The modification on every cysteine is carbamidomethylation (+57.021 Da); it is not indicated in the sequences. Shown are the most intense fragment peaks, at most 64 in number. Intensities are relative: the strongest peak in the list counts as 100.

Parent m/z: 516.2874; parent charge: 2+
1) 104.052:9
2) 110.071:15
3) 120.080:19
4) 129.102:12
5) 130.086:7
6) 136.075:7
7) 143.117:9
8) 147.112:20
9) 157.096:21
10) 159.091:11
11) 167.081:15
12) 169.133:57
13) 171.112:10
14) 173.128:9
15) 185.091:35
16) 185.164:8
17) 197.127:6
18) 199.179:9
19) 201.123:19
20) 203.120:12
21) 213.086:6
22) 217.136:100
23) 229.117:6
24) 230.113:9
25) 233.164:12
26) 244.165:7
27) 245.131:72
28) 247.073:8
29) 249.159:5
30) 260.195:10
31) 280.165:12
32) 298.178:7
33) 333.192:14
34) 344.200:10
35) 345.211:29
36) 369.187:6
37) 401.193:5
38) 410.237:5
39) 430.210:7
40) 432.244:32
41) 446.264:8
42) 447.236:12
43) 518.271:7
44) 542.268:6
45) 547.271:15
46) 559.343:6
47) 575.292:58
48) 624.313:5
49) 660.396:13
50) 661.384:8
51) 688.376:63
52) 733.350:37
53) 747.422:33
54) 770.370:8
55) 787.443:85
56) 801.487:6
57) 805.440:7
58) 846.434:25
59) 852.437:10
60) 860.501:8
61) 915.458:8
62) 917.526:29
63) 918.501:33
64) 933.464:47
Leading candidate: IMVLGANWK (prob. 99%)
Chemical formula: C48H78N12O11S | Explained intensity: 40% | Backbone bonds with an ion: 7 of 8 | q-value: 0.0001 | Protein match: SEC14-like protein 2 (SEC14L2, O76054) | Location: 217-225
Fragment ions:
immonium M 104.05
y1-H2O 129.10
y1-NH3 130.09
y1 147.11
immonium W 159.09
a2 217.14
b2 245.13
y2 333.19
b3 344.20
y3-NH3 430.21
y3 447.24
y4 518.27
y5 575.29
y6 688.38
y7 787.44
Another precursor seems to contribute: LGLSTLGELK (2+), giving b2 171.11, y2 260.20, y5 559.34, y6 660.40, y7 747.42, y9 917.53

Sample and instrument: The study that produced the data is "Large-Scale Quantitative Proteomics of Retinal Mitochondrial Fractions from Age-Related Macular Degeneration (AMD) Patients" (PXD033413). Taxonomy: Homo sapiens. Recorded for this sample: material: retinal pigment epithelium, organelle-enriched fraction; clinical group: no AMD (Minnesota Grading System stage 1). The sample was digested using trypsin. Which instrument? Orbitrap Fusion Lumos.